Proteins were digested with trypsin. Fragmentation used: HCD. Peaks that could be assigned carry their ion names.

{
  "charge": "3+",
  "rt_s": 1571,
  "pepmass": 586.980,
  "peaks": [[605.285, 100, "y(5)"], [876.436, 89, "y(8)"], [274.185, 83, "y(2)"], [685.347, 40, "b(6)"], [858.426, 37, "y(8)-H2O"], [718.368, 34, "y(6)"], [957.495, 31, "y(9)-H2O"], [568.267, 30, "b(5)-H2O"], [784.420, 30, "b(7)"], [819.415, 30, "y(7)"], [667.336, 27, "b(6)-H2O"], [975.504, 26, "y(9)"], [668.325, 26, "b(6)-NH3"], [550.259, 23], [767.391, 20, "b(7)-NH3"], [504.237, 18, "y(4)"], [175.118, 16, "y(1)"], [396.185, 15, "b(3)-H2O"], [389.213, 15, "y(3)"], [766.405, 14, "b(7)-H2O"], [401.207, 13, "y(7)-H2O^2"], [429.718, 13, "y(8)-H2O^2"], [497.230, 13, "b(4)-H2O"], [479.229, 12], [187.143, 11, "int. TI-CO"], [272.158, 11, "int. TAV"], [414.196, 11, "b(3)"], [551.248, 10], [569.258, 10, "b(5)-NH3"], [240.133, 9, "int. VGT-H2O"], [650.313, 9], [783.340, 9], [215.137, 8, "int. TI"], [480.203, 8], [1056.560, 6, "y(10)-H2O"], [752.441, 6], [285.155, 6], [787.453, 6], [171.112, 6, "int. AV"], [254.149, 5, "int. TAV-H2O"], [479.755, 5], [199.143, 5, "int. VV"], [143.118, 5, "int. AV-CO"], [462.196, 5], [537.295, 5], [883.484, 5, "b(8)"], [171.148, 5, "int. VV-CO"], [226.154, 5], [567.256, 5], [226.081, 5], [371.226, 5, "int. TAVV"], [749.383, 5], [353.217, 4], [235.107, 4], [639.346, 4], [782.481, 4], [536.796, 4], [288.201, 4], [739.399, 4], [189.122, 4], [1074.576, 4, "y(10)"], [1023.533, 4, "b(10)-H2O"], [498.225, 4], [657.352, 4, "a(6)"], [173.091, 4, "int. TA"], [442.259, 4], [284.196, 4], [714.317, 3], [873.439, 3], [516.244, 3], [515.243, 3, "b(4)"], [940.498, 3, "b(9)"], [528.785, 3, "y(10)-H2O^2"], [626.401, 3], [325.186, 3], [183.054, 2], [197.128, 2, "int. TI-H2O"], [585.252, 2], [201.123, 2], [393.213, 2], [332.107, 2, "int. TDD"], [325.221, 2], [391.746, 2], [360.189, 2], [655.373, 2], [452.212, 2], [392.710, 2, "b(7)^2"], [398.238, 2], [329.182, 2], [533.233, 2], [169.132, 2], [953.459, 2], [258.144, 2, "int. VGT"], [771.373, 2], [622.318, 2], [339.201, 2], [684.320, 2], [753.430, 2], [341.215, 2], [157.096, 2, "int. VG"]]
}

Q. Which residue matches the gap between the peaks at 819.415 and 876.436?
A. The step is 57.021; glycine (G) has residue mass 57.021 and matches it.

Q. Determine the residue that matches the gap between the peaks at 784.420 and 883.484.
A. The separation is 99.064, consistent with valine (V) at residue mass 99.068.

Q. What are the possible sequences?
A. [Acetyl]-ENKTAVVVGTITDDVR (near certain, 99%)